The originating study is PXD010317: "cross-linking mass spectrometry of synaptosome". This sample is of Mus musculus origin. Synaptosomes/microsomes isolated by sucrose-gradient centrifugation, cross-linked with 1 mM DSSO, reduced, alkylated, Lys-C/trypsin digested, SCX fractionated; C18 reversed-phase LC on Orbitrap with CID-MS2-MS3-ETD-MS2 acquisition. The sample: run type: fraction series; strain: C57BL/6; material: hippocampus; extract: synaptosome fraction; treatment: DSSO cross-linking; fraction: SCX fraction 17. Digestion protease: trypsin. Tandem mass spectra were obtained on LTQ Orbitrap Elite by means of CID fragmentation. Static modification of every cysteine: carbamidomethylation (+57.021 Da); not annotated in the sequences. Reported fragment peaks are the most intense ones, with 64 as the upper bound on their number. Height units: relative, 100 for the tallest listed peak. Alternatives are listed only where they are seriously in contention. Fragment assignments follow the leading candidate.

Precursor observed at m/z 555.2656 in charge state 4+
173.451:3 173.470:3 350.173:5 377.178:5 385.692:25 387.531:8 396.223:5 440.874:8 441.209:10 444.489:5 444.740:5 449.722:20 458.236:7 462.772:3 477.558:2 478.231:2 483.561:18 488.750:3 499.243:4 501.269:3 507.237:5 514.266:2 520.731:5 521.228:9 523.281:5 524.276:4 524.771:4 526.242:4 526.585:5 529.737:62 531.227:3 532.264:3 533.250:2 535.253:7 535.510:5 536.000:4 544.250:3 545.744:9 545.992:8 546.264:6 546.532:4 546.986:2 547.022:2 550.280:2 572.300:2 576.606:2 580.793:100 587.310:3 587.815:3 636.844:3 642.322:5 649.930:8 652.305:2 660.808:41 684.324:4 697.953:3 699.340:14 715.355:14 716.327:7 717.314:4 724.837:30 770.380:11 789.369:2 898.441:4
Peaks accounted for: 350.173 b6^2, 377.178 b7-NH3^2, 385.692 b7^2, 387.531 y12^3, 440.874 y13^3, 441.209 b8-NH3^2, 449.722 b8^2, 483.561 y14^3, 488.750 y10^2, 507.237 y15^3, 514.266 b4, 520.731 b9-H2O^2, 521.228 b9-NH3^2, 526.242 y16^3, 529.737 b9^2, 532.264 y11^2, 580.793 y12^2, 642.322 b5, 660.808 y13^2, 699.340 b6, 716.327 y14-NH3^2, 724.837 y14^2, 770.380 b7, 898.441 b8
Sequence: RLEDQGAQCPSPAGGGDPLHR (90%)
Chemical formula: C90H144N32O32S; Error: -0.5 ppm; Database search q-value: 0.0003; Protein: Polycystin-2 (Pkd2, O35245); Organism: Mus musculus; Neutral mass: 2217.033 Da; Residues whose order the peaks leave open: R1-D4, P12-R21